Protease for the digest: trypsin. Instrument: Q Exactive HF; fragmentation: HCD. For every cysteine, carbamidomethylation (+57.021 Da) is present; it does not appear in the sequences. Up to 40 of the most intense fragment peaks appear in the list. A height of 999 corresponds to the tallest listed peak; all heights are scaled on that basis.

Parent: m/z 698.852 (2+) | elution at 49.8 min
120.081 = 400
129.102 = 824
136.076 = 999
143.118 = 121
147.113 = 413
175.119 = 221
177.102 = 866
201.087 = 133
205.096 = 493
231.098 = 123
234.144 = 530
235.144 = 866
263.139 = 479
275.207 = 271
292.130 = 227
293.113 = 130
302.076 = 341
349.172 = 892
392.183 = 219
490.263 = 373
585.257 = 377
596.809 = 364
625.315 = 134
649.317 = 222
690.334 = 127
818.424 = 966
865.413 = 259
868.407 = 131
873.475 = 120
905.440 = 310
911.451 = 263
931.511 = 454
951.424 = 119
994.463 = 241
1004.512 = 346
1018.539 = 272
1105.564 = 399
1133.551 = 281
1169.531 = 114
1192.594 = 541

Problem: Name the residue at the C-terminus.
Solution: It is lysine (K).

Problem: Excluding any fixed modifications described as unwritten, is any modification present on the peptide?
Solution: No.

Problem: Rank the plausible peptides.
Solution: GFSSSLGEDEIKK
ID confidence: confident, 99%
Not ruled out: n/a

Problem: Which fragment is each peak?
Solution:
  818.424 y7
  177.102 a2
  129.102 y1-H2O
  1192.594 y11
  205.096 b2
  931.511 y8
  147.113 y1
  120.081 immonium F
  1105.564 y10
  596.809 y11^2
  1018.539 y9
  275.207 y2
  292.130 b3
  690.334 precursor-NH3^2

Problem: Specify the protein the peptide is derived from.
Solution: Nucleolin 2 (NUCL2, Q1PEP5), residues 485 to 497; number of other genes with the same peptide: 3.

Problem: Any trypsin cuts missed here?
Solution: 1, C-terminal to K12.

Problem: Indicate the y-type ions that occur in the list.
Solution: y1, y2, y7, y8, y9, y10 and y11.

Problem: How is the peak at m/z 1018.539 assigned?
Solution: m/z 1018.539: y9, the last 9 residues (SLGEDEIKK), charge 1+.